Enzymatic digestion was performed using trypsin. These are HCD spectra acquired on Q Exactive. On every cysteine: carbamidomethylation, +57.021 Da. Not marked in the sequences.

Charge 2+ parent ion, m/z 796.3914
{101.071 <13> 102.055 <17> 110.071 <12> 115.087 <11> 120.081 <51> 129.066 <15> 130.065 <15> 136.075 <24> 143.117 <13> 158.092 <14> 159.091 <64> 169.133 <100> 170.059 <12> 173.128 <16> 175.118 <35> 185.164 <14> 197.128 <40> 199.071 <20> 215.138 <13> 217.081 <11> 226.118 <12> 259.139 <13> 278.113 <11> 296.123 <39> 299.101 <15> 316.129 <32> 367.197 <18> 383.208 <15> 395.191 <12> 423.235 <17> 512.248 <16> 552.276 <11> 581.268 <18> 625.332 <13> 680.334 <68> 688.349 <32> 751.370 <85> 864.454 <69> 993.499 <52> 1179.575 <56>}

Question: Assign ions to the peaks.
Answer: 175.118: y1 | 423.235: y3 | 552.276: y4 | 680.334: y6 | 751.370: y7 | 864.454: y8 | 993.499: y9 | 1179.575: y10 | 688.349: y12++ | 217.081: b2 | 158.092: y1-NH3 | 259.139: y2-NH3 | 199.071: b2-H2O | 296.123: b3-H2O | 395.191: b4-H2O | 581.268: b5-H2O | 102.055: a1 | 101.071: AG-CO internal | 129.066: AG internal | 169.133: PV-CO internal | 197.128: PV internal | 316.129: WE internal | 383.208: PVW internal | 512.248: PVWE internal | 625.332: PVWEI internal | 120.081: F immonium | 159.091: W immonium

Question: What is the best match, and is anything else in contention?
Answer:
- ESPVWEIAGAEFTR: 0.99

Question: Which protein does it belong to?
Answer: DNA ligase 3 (Bm4868, A0A0H5S2N5), residues 712 to 725.

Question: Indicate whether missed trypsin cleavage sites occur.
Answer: Missed cleavages: none.